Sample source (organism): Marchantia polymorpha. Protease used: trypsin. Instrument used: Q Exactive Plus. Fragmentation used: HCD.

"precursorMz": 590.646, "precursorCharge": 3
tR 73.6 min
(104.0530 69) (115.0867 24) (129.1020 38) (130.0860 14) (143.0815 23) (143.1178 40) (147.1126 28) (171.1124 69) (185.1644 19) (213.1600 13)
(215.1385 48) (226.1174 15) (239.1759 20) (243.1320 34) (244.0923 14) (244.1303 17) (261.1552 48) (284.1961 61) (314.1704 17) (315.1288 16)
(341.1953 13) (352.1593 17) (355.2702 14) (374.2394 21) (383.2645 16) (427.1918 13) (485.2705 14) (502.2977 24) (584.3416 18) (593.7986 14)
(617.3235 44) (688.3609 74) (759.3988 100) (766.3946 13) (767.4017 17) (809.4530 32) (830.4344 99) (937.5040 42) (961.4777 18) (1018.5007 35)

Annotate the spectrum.
mz,ion
104.0530,imm M
115.0867,internal-AA-CO
129.1020,y1-H2O
130.0860,y1-NH3
143.0815,internal-AA
143.1178,a2
147.1126,y1
171.1124,b2
185.1644,internal-IV-CO
213.1600,internal-IV
226.1174,internal-GPA
244.0923,internal-DQ
244.1303,y2-NH3
261.1552,y2
284.1961,b3
315.1288,internal-ADQ
355.2702,a4
374.2394,y3
383.2645,b4
485.2705,y4-NH3
502.2977,y4
584.3416,b7
593.7986,y12++
617.3235,y5
688.3609,y6
759.3988,y7
809.4530,b10
830.4344,y8
961.4777,y9
1018.5007,y10

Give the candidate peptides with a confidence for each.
{"VAIVGSGPAGMAAADQLNK": "99%"}

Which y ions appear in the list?
y1, y2, y3, y4, y5, y6, y7, y8, y9, y10 and y12.

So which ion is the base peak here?
It is y7 at m/z 759.3988: the last 7 residues (AADQLNK), charge 1+.

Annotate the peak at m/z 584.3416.
Ion: b7. m/z: 584.3416. Corresponds to the first 7 residues (VAIVGSG), charge 1+.

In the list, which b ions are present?
b2, b3, b4, b7 and b10.